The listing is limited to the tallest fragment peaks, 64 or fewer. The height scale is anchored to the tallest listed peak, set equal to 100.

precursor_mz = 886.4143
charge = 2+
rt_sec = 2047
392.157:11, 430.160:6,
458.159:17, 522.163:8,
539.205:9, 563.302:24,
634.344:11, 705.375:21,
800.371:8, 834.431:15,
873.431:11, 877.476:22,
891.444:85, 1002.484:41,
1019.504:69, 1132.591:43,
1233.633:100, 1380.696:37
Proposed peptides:
#1 GGNYM[Oxidation]TLQGEAASLTDK | 99%
Modifications: oxidation on M5
Chemical formula: C73H118N20O29S
Monoisotopic mass: 1770.8094 Da
Bonds covered: 9 of 16
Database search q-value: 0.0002
Stretches of unproven order: G1-Y4, S13-K17
Peak identities: 392.16: b4, 522.16: b5-NH3, 563.30: y5, 634.34: y6, 705.38: y7, 834.43: y8, 873.43: y9-H2O, 891.44: y9, 1002.48: y10-NH3, 1019.50: y10, 1132.59: y11, 1233.63: y12

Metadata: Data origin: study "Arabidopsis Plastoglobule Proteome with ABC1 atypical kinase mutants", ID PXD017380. Origin (species): Arabidopsis thaliana. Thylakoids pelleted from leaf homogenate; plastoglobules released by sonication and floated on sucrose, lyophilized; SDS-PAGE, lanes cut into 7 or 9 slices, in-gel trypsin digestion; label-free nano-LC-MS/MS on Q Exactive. Recorded for this sample: strain: Col-0; time: 2.5 weeks growth; medium: soil, 16 hour photoperiod. Proteins were proteolysed with trypsin. What were the spectra measured on? Q Exactive.